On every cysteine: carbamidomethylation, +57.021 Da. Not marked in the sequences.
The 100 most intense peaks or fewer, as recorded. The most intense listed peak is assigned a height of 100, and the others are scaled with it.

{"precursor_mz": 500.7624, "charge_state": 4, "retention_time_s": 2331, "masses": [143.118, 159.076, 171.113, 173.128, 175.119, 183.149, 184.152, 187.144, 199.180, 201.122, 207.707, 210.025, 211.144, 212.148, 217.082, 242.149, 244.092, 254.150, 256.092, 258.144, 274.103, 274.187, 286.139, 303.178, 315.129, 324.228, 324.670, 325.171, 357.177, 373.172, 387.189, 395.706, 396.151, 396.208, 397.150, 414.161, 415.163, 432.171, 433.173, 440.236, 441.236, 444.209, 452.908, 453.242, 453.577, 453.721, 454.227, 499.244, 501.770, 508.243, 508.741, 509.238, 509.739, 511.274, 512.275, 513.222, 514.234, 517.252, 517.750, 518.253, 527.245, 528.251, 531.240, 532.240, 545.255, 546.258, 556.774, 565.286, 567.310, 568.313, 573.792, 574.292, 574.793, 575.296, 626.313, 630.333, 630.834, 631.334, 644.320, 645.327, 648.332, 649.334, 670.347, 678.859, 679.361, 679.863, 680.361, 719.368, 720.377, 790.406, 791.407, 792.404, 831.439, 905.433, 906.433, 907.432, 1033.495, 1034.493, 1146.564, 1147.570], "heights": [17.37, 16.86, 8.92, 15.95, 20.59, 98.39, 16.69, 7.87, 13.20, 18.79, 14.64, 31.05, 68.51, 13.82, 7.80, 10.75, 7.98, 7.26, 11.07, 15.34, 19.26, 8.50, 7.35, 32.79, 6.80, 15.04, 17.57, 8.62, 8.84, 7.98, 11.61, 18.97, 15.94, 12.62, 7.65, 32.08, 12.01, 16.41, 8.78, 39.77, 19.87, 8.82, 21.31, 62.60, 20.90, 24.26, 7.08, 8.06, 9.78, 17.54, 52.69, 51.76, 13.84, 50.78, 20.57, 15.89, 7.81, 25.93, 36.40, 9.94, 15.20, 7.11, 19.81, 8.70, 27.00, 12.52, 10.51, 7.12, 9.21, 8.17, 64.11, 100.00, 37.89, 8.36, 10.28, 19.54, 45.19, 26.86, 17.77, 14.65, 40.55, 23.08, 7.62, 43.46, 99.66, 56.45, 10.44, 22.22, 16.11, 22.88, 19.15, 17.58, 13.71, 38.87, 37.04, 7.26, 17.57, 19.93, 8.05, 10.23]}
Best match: ISADTGVPLLQDAAHAHGAR
Posterior probability: 99%
Molecular formula: C85H138N28O28; Calculated monoisotopic mass: 1999.0235 Da; Backbone bonds with an ion: 15 of 19; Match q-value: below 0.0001; Organism: Amycolatopsis mediterranei; Neutral mass: 1999.020 Da; Order not shown by the fragments: I1-S2, A3-D4, T5-G6, G18-A19
Peaks accounted for: 159.076 = SA internal, 173.128 = a2, 175.119 = y1, 183.149 = PL-CO internal, 184.152 = PL-CO internal isotope, 201.122 = b2, 211.144 = PL internal, 212.148 = PL internal isotope, 217.082 = DT internal, 242.149 = LQ internal, 244.092 = QD internal, 254.150 = b3-H2O, 256.092 = SAD-H2O internal, 258.144 = TGV internal, 274.103 = SAD internal, 303.178 = y3, 315.129 = QDA internal, 324.228 = PLL internal, 324.670 = y6 2+, 325.171 = y6 2+ isotope, 357.177 = LQD internal, 373.172 = DTGV internal, 387.189 = b4, 395.706 = y8 2+, 396.208 = y8 2+ isotope, 440.236 = y4, 441.236 = y4 isotope, 452.908 = y13 3+, 508.243 = y10-H2O 2+, 508.741 = y10-NH3 2+, 509.238 = y10-NH3 2+ isotope, 509.739 = y10-NH3 2+ 2nd isotope, 511.274 = y5, 512.275 = y5 isotope, 517.252 = y10 2+, 527.245 = b6-H2O, 528.251 = b6-H2O isotope, 545.255 = b6, 546.258 = b6 isotope, 567.310 = PLLQD internal, 573.792 = y11 2+, 626.313 = b7-H2O, 630.333 = y12 2+, 644.320 = b7, 645.327 = b7 isotope, 648.332 = y6, 649.334 = y6 isotope, 670.347 = y13-NH3 2+, 678.859 = y13 2+, 719.368 = y7, 720.377 = y7 isotope, 790.406 = y8, 791.407 = y8 isotope, 792.404 = y8 2nd isotope, 905.433 = y9, 906.433 = y9 isotope, 907.432 = y9 2nd isotope, 1033.495 = y10, 1034.493 = y10 isotope

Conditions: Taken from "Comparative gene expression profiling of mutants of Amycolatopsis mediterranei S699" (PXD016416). Species: Amycolatopsis mediterranei S699. Sample conditions: material: cells. Digestion protease: trypsin. The instrument in this experiment was Q Exactive.